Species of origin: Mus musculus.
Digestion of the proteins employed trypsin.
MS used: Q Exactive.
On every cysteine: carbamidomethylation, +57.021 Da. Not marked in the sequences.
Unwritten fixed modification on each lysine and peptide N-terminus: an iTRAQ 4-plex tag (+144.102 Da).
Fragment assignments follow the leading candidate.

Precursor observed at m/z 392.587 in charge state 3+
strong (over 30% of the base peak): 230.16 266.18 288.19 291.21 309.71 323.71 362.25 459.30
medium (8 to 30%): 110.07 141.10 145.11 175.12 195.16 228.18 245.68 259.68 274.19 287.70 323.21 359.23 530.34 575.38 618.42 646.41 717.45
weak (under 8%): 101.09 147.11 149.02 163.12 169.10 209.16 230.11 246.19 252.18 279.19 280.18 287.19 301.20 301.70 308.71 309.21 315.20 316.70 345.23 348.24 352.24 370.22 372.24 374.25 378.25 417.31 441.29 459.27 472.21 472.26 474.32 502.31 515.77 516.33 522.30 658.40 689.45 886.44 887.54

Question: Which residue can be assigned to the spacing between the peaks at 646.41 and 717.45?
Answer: The step is 71.04; alanine (A) has residue mass 71.04 and matches it.

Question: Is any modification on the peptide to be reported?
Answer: No, none to report.

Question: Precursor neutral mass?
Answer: 1174.739 Da [(m/z − 1.00728) × 3].

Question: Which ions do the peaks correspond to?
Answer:
291.21,y1 +K
362.25,y2 +A
459.30,y3 +P
230.16,y3++
530.34,y4 +A
658.40,y6 +GA
417.31,b1 +K
209.16,b1++
259.68,b2++ +T
575.38,b3 +G
288.19,b3++
646.41,b4 +A
323.71,b4++
717.45,b5 +A
359.23,b5++
441.29,y3-H2O
279.19,b3-H2O++
618.42,a4
689.45,a5
141.10,internal AP-CO
169.10,internal AP
230.11,internal TGA
145.11,intact tag

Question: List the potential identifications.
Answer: {"KTGAAPAK": "99%"}